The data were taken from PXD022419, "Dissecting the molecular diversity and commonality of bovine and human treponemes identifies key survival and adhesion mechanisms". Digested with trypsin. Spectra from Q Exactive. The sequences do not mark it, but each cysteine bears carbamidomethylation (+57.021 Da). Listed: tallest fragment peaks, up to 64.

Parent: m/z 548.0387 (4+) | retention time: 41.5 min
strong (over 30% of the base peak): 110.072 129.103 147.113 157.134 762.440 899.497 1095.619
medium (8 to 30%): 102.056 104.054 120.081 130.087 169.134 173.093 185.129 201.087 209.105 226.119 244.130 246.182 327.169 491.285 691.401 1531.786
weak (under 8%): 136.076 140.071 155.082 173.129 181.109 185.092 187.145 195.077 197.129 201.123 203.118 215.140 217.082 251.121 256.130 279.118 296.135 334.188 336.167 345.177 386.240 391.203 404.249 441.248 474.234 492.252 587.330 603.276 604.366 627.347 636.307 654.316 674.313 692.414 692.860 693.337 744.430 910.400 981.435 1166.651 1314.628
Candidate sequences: {"IAETDKFMSAPVHASISGTVK": 0.99}
PTMs: none | Theoretical neutral mass: 2188.1198 Da | Mass error: +2.7 ppm | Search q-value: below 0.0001 | Stretches of unproven order: I1-A2, E3-K6, P11-V12, G18-T19
What each peak is: 102.056 [Imm-E]; 104.054 [Imm-M]; 110.072 [Imm-H]; 120.081 [Imm-F]; 129.103 [y1-18]; 130.087 [y1-17]; 147.113 [y1]; 157.134 [a2]; 169.134 [int PV-28]; 173.093 [int AE-28]; 173.129 [int SI-28]; 181.109 [int HA-28]; 185.129 [b2]; 197.129 [int PV]; 201.087 [int AE]; 201.123 [int SI]; 209.105 [int HA]; 217.082 [int TD]; 244.130 [int DK]; 246.182 [y2]; 251.121 [int FM-28]; 256.130 [int SAP]; 279.118 [int FM]; 296.135 [int HAS]; 327.169 [int TDK-18]; 334.188 [int PVH]; 345.177 [int TDK]; 386.240 [y4-18]; 404.249 [y4]; 441.248 [y9-18^2]; 491.285 [y5]; 604.366 [y6]; 627.347 [y13^2]; 691.401 [y7]; 692.860 [y14^2]; 744.430 [y8-18]; 762.440 [y8]; 899.497 [y9]; 1095.619 [y11]; 1166.651 [y12]; 1531.786 [y15]